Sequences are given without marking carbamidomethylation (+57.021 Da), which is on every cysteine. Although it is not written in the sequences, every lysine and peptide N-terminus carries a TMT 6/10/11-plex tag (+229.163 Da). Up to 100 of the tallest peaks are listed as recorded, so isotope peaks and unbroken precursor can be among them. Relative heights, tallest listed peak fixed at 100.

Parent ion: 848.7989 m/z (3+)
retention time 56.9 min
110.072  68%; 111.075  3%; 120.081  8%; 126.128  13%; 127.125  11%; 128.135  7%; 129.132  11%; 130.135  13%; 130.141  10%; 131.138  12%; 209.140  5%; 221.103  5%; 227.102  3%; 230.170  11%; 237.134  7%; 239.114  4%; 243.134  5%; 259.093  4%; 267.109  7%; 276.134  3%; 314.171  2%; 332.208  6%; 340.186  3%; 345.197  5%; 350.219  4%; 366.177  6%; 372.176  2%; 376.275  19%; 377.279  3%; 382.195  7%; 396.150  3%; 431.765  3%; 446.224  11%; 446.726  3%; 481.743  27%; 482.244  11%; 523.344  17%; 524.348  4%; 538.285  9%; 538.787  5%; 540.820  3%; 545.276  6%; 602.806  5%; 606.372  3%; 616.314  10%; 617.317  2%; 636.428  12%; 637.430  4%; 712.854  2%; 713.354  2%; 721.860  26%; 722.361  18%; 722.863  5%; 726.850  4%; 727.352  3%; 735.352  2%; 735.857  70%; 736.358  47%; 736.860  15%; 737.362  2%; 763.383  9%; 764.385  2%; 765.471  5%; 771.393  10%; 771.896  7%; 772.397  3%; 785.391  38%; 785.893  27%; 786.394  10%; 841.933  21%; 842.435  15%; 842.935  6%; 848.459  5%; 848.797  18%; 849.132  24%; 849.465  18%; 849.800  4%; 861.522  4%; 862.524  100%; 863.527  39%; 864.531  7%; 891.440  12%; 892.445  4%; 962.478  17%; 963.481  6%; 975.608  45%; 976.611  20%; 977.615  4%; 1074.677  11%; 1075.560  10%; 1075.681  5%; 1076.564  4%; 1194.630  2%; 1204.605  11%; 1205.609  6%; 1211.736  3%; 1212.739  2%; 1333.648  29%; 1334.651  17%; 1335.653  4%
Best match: DAEAFQALEEHVLPEIFK
How sure: 99%
Modified residues: only the fixed ones | Monoisotopic mass: 2543.3677 Da | Error: +2.8 ppm | Share of listed intensity explained: 85% | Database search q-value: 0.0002 | Residues whose order the peaks leave open: A2-E3
Fragment annotation: 110.072 is Imm-H, 111.075 is Imm-H iso1, 120.081 is Imm-F, 126.128 is tag reporter, 127.125 is tag reporter, 128.135 is tag reporter, 129.132 is tag reporter, 130.135 is tag reporter, 130.141 is tag reporter, 131.138 is tag reporter, 209.140 is int. HV-CO, 227.102 is int. PE, 230.170 is whole tag, 237.134 is int. HV, 239.114 is int. EH-CO, 243.134 is int. LE, 259.093 is int. EE, 267.109 is int. EH, 276.134 is int. FQ, 314.171 is int. ALE, 340.186 is int. LPE, 345.197 is b(1), 350.219 is int. HVL, 366.177 is int. EHV, 372.176 is int. LEE, 376.275 is y(1), 377.279 is y(1) iso1, 396.150 is int. EEH, 431.765 is y(5)++, 523.344 is y(2), 524.348 is y(2) iso1, 545.276 is b(3), 606.372 is y(8)++, 616.314 is b(4), 617.317 is b(4) iso1, 636.428 is y(3), 637.430 is y(3) iso1, 726.850 is b(11)-H2O++, 727.352 is b(11)-H2O++ iso1, 735.857 is b(11)++, 736.358 is b(11)++ iso1, 736.860 is b(11)++ iso2, 737.362 is b(11)++ iso3, 763.383 is b(5), 764.385 is b(5) iso1, 765.471 is y(4), 785.391 is b(12)++, 785.893 is b(12)++ iso1, 786.394 is b(12)++ iso2, 841.933 is b(13)++, 842.435 is b(13)++ iso1, 842.935 is b(13)++ iso2, 848.797 is precursor+++, 849.132 is precursor+++ iso1, 849.465 is precursor+++ iso2, 849.800 is precursor+++ iso3, 862.524 is y(5), 863.527 is y(5) iso1, 864.531 is y(5) iso2, 891.440 is b(6), 892.445 is b(6) iso1, 962.478 is b(7), 963.481 is b(7) iso1, 975.608 is y(6), 976.611 is y(6) iso1, 977.615 is y(6) iso2, 1074.677 is y(7), 1075.560 is b(8), 1075.681 is y(7) iso1, 1076.564 is b(8) iso1, 1204.605 is b(9), 1205.609 is b(9) iso1, 1211.736 is y(8), 1212.739 is y(8) iso1, 1333.648 is b(10), 1334.651 is b(10) iso1, 1335.653 is b(10) iso2

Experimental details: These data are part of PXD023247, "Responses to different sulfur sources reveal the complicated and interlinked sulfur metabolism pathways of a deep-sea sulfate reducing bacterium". The origin of the sample is Oceanidesulfovibrio marinus. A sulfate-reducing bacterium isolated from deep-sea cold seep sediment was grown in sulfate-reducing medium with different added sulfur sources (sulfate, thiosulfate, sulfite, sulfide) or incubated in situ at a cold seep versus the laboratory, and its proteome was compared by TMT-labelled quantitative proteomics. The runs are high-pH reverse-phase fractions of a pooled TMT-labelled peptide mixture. Recorded for this sample: run type: fraction series; strain: CS1; material: cells. Proteolytic enzyme: trypsin. MS2 spectra: HCD, acquired on Q Exactive Plus.